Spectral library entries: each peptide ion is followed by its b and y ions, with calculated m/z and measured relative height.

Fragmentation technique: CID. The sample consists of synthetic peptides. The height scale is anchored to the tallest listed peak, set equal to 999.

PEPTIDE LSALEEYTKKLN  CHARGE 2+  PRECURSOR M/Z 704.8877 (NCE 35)
246.14 60 (y2)
272.16 90 (b3)
374.24 130 (y3)
383.73 70 (y6(2+))
385.24 50 (b4)
448.25 20 (y7(2+))
502.33 100 (y4)
512.77 80 (y8(2+))
514.29 60 (b5)
569.31 170 (y9(2+))
582.32 130 (b10(2+))
603.38 170 (y5)
604.83 330 (y10(2+))
638.86 999 (b11(2+))
643.33 50 (b6)
648.35 400 (y11(2+))
766.45 220 (y6)
806.39 50 (b7)
895.49 270 (y7)
907.44 50 (b8)
1024.53 240 (y8)
1035.54 110 (b9)
1137.61 40 (y9)
1163.63 230 (b10)
1208.65 20 (y10)
1276.71 10 (b11)

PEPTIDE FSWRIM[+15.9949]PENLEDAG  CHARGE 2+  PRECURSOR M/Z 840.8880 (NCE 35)
391.15 30 (y4)
504.23 30 (y5)
577.29 70 (b4)
589.28 20 (b9(2+))
618.27 40 (y6)
645.82 90 (b10(2+))
690.37 130 (b5)
710.34 260 (b11(2+))
723.84 40 (y12(2+))
747.32 60 (y7)
767.85 470 (b12(2+))
803.37 999 (b13(2+))
991.40 60 (y9)
1063.50 90 (b8)
1104.49 30 (y10)
1177.55 90 (b9)
1260.59 20 (y11)
1290.63 120 (b10)
1419.67 50 (b11)

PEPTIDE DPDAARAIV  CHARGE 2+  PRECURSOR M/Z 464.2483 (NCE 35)
213.09 68 (b2)
231.17 68 (y2)
302.21 23 (y3)
313.65 23 (b6(2+))
328.11 102 (b3)
349.17 272 (b7(2+))
358.21 45 (y7(2+))
399.15 170 (b4)
405.71 999 (b8(2+))
406.73 261 (y8(2+))
458.31 409 (y4)
470.19 11 (b5)
529.35 295 (y5)
600.38 148 (y6)
626.29 68 (b6)
697.33 363 (b7)
715.41 114 (y7)
810.41 409 (b8)

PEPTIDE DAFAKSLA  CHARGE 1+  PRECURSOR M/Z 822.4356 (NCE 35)
334.14 280 (b3)
405.18 440 (b4)
418.27 120 (y4)
489.30 110 (y5)
533.27 210 (b5)
620.30 440 (b6)
636.37 80 (y6)
707.41 190 (y7)
733.39 999 (b7)

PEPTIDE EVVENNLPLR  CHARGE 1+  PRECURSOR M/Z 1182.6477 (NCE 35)
385.26 130 (y3)
457.23 50 (b4)
498.34 160 (y4)
571.27 20 (b5)
612.38 80 (y5)
685.32 60 (b6)
726.43 999 (y6)
798.40 80 (b7)
855.47 50 (y7)
954.54 40 (y8)
1008.54 20 (b9)
1053.61 559 (y9)

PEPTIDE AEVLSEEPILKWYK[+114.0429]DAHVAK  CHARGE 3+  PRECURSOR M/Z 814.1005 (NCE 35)
300.16 180 (b3)
317.22 20 (y3)
413.24 60 (b4)
441.74 20 (y7(2+))
454.28 30 (y4)
500.27 40 (b5)
523.27 40 (y8(2+))
525.31 90 (y5)
616.31 60 (y9(2+))
629.31 30 (b6)
640.34 70 (y6)
680.36 90 (y10(2+))
698.38 20 (b12(2+))
736.90 70 (y11(2+))
758.36 50 (b7)
779.91 50 (b13(2+))
793.45 140 (y12(2+))
841.97 310 (y13(2+))
855.41 10 (b8)
882.48 50 (y7)
900.98 40 (b14(2+))
906.49 300 (y14(2+))
958.49 60 (b15(2+))
968.49 30 (b9)
971.02 230 (y15(2+))
994.01 20 (b16(2+))
1014.53 999 (y16(2+))
1045.54 50 (y8)
1062.54 150 (b17(2+))
1071.07 669 (y17(2+))
1081.58 50 (b10)
1112.08 60 (b18(2+))
1120.61 240 (y18(2+))
1147.59 110 (b19(2+))
1209.67 10 (b11)
1231.62 30 (y9)
1359.72 10 (y10)
1395.75 10 (b12)

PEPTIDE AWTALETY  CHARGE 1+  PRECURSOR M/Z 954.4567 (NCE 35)
359.17 20 (b3)
412.17 80 (y3)
430.21 50 (b4)
525.26 260 (y4)
543.29 270 (b5)
596.29 50 (y5)
672.34 699 (b6)
697.34 140 (y6)
773.38 999 (b7)

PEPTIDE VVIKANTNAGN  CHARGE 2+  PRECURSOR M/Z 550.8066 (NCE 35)
190.08 172 (y2)
199.14 419 (b2)
256.18 11 (b5(2+))
261.12 161 (y3)
312.23 172 (b3)
313.21 43 (b6(2+))
375.16 204 (y4)
395.20 54 (y8(2+))
420.75 75 (b8(2+))
440.32 161 (b4)
451.74 709 (y9(2+))
456.27 419 (b9(2+))
476.21 634 (y5)
484.78 451 (b10(2+))
501.27 269 (y10(2+))
511.36 741 (b5)
590.25 258 (y6)
625.40 333 (b6)
661.29 311 (y7)
726.45 290 (b7)
789.38 354 (y8)
840.49 430 (b8)
902.47 999 (y9)
911.53 817 (b9)
968.55 601 (b10)
1001.54 21 (y10)

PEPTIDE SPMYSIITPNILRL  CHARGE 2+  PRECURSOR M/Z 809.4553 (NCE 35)
288.20 30 (y2)
316.13 30 (b3)
401.29 70 (y3)
479.20 130 (b4)
514.37 20 (y4)
566.23 80 (b5)
570.36 40 (y10(2+))
628.41 20 (y5)
679.31 250 (b6)
717.41 40 (y12(2+))
725.47 999 (y6)
743.91 260 (b13(2+))
765.94 40 (y13(2+))
792.40 370 (b7)
826.51 999 (y7)
893.44 240 (b8)
939.60 989 (y8)
990.50 10 (b9)
1052.68 250 (y9)
1139.71 450 (y10)
1217.62 50 (b11)
1302.78 110 (y11)
1330.71 40 (b12)
1433.82 20 (y12)